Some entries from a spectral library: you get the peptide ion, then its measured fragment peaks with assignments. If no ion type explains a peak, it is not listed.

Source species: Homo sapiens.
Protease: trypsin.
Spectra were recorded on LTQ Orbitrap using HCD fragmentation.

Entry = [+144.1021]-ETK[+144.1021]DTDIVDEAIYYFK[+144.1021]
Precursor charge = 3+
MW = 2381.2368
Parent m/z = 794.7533
#mass/charge, Rel. Int., assignment
120.080, 9.1, F immonium
136.075, 10.2, Y immonium
291.215, 23.2, y1
324.203, 5.0, b3 2+
381.717, 29.4, b4 2+
438.284, 45.2, y2
480.747, 5.2, b6-H2O 2+
489.753, 100.0, b6 2+
546.296, 14.1, b7 2+
595.827, 4.8, b8 2+
601.346, 25.6, y3
653.343, 40.3, b9 2+
717.865, 19.4, b10 2+
753.382, 20.2, b11 2+
764.408, 28.0, y4
Confidence in the match: 99%

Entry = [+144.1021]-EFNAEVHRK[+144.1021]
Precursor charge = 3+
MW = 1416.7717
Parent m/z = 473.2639
#mass/charge, Rel. Int., assignment
110.071, 96.5, H immonium
120.081, 17.0, F immonium
145.108, 47.9, cleaved tag
274.153, 5.7, b1
274.188, 6.8, y1-NH3
291.215, 100.0, y1
342.225, 20.4, y4 2+
467.262, 6.9, p-H2O 3+
467.589, 19.5, p-NH3 3+
499.284, 9.7, y7 2+
572.821, 18.2, y8 2+
606.298, 7.0, b4
735.345, 11.3, b5
Confidence in the match: 95%